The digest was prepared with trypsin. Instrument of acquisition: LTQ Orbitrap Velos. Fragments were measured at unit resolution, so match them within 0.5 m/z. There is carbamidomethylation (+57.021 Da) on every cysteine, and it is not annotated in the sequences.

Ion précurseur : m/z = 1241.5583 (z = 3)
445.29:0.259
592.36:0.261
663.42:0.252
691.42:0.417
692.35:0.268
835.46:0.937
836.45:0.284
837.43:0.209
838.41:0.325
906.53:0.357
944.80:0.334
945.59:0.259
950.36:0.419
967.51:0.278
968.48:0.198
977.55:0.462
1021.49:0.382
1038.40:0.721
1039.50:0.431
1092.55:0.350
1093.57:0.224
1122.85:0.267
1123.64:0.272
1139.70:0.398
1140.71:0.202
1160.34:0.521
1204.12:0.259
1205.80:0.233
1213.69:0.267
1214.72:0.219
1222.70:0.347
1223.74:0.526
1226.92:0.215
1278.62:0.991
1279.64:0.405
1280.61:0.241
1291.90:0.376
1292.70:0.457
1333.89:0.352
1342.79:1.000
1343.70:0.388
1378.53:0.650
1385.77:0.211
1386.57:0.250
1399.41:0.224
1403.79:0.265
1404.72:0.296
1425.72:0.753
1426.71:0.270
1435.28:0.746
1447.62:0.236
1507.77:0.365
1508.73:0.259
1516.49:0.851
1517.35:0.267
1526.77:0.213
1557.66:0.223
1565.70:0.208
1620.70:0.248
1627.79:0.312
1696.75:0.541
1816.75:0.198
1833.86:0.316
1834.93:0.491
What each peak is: 445.29 y4, 592.36 y5, 663.42 y6, 835.46 y8, 906.53 y9, 977.55 y10, 1092.55 y11, 1278.62 y13, 1425.72 y14, 1526.77 y15, 1627.79 y16, 944.80 y18++, 1160.34 y22++, 1291.90 y24++, 1342.79 y25++, 1378.53 y26++, 1516.49 y28++, 691.42 b6, 967.51 b8, 1038.40 b9, 1139.70 b10, 1403.79 b12, 1833.86 b16, 1222.70 b21++, 1565.70 b29++, 1021.49 b9-NH3, 1385.77 b12-H2O, 1386.57 b12-NH3, 1213.69 b21-H2O++, 836.45 y8 isotope, 968.48 b8 isotope, 1039.50 b9 isotope, 1093.57 y11 isotope, 1140.71 b10 isotope, 1279.64 y13 isotope, 1426.71 y14 isotope
Top candidate: YDANNIYLATTYSETLNM(+15.99)TTFGEDAAGDAFIANK isolated at M+1 - 40%; YDAN(+0.98)NIYLATTYSETLNM(+15.99)TTFGEDAAGDAFIANK - 20%; YDANN(+0.98)IYLATTYSETLNM(+15.99)TTFGEDAAGDAFIANK - 15%; YDANNIYLATTYSETLN(+0.98)M(+15.99)TTFGEDAAGDAFIANK - 10%
Observed mass: 3721.653 Da (M+1 peak)